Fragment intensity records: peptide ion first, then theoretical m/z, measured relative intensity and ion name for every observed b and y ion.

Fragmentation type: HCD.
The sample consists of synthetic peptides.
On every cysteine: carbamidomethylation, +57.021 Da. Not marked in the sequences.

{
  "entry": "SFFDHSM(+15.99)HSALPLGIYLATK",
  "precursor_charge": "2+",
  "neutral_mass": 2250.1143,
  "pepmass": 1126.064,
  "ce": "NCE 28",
  "mzs": [319.198, 432.282, 595.345, 634.262, 687.301, 721.294, 765.451, 772.354, 828.896, 868.329, 877.967, 910.427, 935.480, 966.969, 975.587, 1002.488, 1005.388, 1053.012, 1088.671, 1159.708, 1163.458, 1276.542],
  "intensities": [0.239, 0.370, 0.401, 0.219, 0.068, 0.074, 0.067, 0.276, 0.372, 0.100, 0.767, 0.528, 0.243, 0.226, 1.000, 0.344, 0.097, 0.130, 0.095, 0.107, 0.251, 0.715],
  "label": ["y3", "y4", "y5", "b5", "b12(2+)", "b6", "y7", "b14(2+)", "b15(2+)", "b7", "y16(2+)", "b16(2+)", "y17(2+)", "b17(2+)", "y9", "b18(2+)", "b8", "b19(2+)", "y10", "y11", "b10", "b11"]
}

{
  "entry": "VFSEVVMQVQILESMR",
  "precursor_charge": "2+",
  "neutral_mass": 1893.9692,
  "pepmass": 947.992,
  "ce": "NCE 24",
  "mzs": [175.119, 247.144, 334.176, 393.191, 463.219, 522.234, 562.287, 635.318, 661.356, 748.402, 792.396, 876.461, 920.455, 975.529, 1019.523, 1103.588, 1234.628, 1333.697],
  "intensities": [0.230, 0.093, 0.060, 0.279, 0.321, 0.356, 0.477, 0.361, 0.346, 0.108, 0.091, 0.592, 0.263, 0.442, 0.092, 0.569, 1.000, 0.698],
  "label": ["y1", "b2", "b3", "y3", "b4", "y4", "b5", "y5", "b6", "y6", "b7", "y7", "b8", "y8", "b9", "y9", "y10", "y11"]
}

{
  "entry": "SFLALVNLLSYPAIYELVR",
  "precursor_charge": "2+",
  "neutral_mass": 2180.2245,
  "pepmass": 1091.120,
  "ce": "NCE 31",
  "mzs": [175.119, 235.108, 274.187, 348.192, 387.271, 419.229, 516.314, 532.313, 631.381, 662.369, 679.377, 745.424, 792.461, 858.508, 863.499, 960.551, 971.592, 1058.625, 1123.615, 1210.647, 1323.731, 1436.815, 1550.858, 1649.926, 1763.010, 1834.047],
  "intensities": [0.177, 0.280, 0.037, 0.577, 0.109, 0.554, 0.048, 0.299, 0.107, 0.015, 0.146, 0.076, 0.040, 0.168, 0.040, 0.958, 0.020, 0.009, 0.456, 1.000, 0.710, 0.200, 0.543, 0.236, 0.048, 0.016],
  "label": ["y1", "b2", "y2", "b3", "y3", "b4", "y4", "b5", "b6", "y11(2+)", "y5", "b7", "y6", "b8", "y7", "y8", "b9", "b10", "y9", "y10", "y11", "y12", "y13", "y14", "y15", "y16"]
}

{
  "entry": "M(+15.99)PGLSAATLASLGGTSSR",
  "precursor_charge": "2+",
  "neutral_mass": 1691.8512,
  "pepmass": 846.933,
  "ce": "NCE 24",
  "mzs": [245.095, 302.117, 415.201, 502.233, 507.252, 564.274, 573.270, 644.307, 677.358, 745.355, 764.390, 773.415, 835.427, 858.439, 929.476, 948.511, 1049.559, 1120.596, 1186.614, 1191.633, 1278.665, 1391.749, 1448.770],
  "intensities": [0.261, 0.231, 0.560, 0.237, 0.178, 0.501, 0.201, 0.266, 0.177, 0.172, 0.663, 0.166, 0.950, 0.247, 0.252, 0.331, 0.758, 0.680, 0.100, 0.402, 1.000, 0.146, 0.152],
  "label": ["b2", "b3", "b4", "b5", "y5", "y6", "b6", "b7", "y7", "b8", "y8", "y17(2+)", "y9", "b9", "b10", "y10", "y11", "y12", "b13", "y13", "y14", "y15", "y16"]
}

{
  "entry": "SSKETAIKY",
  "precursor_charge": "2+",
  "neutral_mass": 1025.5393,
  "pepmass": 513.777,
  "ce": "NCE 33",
  "mzs": [175.071, 182.081, 303.166, 310.176, 359.193, 423.260, 426.745, 432.209, 470.261, 494.297, 533.257, 595.345, 604.294, 717.378, 724.388, 845.473, 852.483],
  "intensities": [0.106, 0.461, 0.095, 1.000, 0.022, 0.105, 0.290, 0.203, 0.202, 0.065, 0.143, 0.223, 0.691, 0.785, 0.350, 0.086, 0.168],
  "label": ["b2", "y1", "b3", "y2", "b7(2+)", "y3", "y7(2+)", "b4", "y8(2+)", "y4", "b5", "y5", "b6", "b7", "y6", "b8", "y7"]
}

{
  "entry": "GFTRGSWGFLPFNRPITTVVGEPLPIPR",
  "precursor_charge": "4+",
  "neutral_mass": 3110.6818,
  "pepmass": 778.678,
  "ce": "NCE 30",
  "mzs": [175.119, 205.097, 241.658, 272.172, 298.200, 346.726, 385.256, 425.204, 462.246, 482.309, 489.293, 498.738, 555.280, 595.393, 603.806, 606.299, 692.445, 764.408, 792.379, 812.413, 821.488, 849.400, 878.509, 880.015, 917.481, 947.513, 953.549, 968.005, 977.578, 996.469, 1002.075, 1018.529, 1058.618, 1068.063, 1109.553, 1117.597, 1146.108, 1210.629, 1315.698, 1488.878],
  "intensities": [0.027, 0.014, 0.083, 0.155, 0.008, 0.157, 0.017, 0.006, 0.018, 0.690, 0.007, 0.049, 0.058, 0.065, 0.009, 0.016, 1.000, 0.009, 0.020, 0.043, 0.073, 0.087, 0.408, 0.007, 0.044, 0.006, 0.020, 0.041, 0.156, 0.305, 0.391, 0.216, 0.015, 0.277, 0.168, 0.090, 0.118, 0.224, 0.014, 0.009],
  "label": ["y1", "b2", "y4(2+)", "y2", "y5(2+)", "y6(2+)", "y3", "b8(2+)", "b4", "y4", "y9(2+)", "b9(2+)", "b10(2+)", "y5", "b11(2+)", "b6", "y6", "b21(3+)", "b7", "b14(2+)", "y7", "b8", "y8", "y16(2+)", "b16(2+)", "b26(3+)", "y17(2+)", "b17(2+)", "y9", "b9", "y18(2+)", "b18(2+)", "y19(2+)", "b19(2+)", "b10", "b20(2+)", "b21(2+)", "b22(2+)", "b24(2+)", "y14"]
}